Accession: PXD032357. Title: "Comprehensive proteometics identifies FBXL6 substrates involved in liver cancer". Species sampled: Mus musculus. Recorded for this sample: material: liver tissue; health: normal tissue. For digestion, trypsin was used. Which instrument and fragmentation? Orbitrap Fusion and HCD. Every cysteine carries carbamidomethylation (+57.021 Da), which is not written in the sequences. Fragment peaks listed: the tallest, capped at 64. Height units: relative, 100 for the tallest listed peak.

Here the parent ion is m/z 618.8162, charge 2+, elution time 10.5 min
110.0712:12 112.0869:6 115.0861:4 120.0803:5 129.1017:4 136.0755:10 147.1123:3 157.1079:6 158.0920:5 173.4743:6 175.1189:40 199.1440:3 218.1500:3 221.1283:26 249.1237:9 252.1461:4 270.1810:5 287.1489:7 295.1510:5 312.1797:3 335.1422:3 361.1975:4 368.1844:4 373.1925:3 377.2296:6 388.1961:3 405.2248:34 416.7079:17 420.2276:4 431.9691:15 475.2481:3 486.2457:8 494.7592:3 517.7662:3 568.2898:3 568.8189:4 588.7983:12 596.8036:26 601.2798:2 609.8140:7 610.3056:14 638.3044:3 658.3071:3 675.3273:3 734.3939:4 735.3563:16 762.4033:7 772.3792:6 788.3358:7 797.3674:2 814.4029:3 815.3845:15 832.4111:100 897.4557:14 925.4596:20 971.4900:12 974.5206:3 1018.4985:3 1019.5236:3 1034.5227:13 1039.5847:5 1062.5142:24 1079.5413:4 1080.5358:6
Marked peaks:
175.1189  y1
312.1797  y2
475.2481  y3
638.3044  y4
735.3563  y5
368.1844  y5^2
832.4111  y6
416.7079  y6^2
494.7592  y7^2
568.2898  y8^2
249.1237  b2
405.2248  b3
762.4033  b6
925.4596  b7
1062.5142  b8
157.1079  y1-18
158.0920  y1-17
295.1510  y2-17
815.3845  y6-17
971.4900  y7-17
486.2457  y7-17^2
388.1961  b3-17
373.1925  b6-17^2
221.1283  a2
377.2296  a3
734.3939  a6
1034.5227  a8
609.8140  p-18^2
610.3056  p-17^2
110.0712  immonium H
112.0869  immonium R-17
120.0803  immonium F
136.0755  immonium Y
Plausible peptides: {"TFRPPYYHR": "99%"}
PTMs: none | Formula: C59H81N17O13 | Error: -1.7 ppm | Explained intensity: 72% | Observed mass: 1235.618 Da